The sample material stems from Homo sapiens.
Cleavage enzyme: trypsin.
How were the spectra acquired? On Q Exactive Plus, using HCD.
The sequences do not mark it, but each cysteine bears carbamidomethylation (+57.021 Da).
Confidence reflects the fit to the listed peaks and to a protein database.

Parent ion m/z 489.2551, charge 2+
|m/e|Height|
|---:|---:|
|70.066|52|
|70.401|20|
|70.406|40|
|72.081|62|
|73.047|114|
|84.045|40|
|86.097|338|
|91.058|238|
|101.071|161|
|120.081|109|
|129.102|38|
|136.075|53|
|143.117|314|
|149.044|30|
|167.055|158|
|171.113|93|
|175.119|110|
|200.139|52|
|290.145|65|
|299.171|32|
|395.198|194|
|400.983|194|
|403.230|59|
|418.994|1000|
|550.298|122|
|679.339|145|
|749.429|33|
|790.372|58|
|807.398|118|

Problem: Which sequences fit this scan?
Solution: GLQEFLDR
Estimated confidence: 0.99
Other possibilities: none

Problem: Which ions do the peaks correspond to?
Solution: 175.119 = y1; 290.145 = y2; 403.230 = y3; 550.298 = y4; 679.339 = y5; 807.398 = y6; 171.113 = b2; 299.171 = b3; 790.372 = y6-NH3; 395.198 = y6-H2O²⁺; 143.117 = a2; 84.045 = immonium E-H2O; 86.097 = immonium L/I; 101.071 = immonium Q; 120.081 = immonium F

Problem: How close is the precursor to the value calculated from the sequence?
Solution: Calculated m/z: 489.2562; error: -2.2 ppm.

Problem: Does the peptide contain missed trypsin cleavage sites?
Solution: Zero.

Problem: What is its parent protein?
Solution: Nuclear pore complex protein Nup155 (NUP155, O75694), residues 716 to 723.

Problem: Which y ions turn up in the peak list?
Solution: y1, y2, y3, y4, y5 and y6.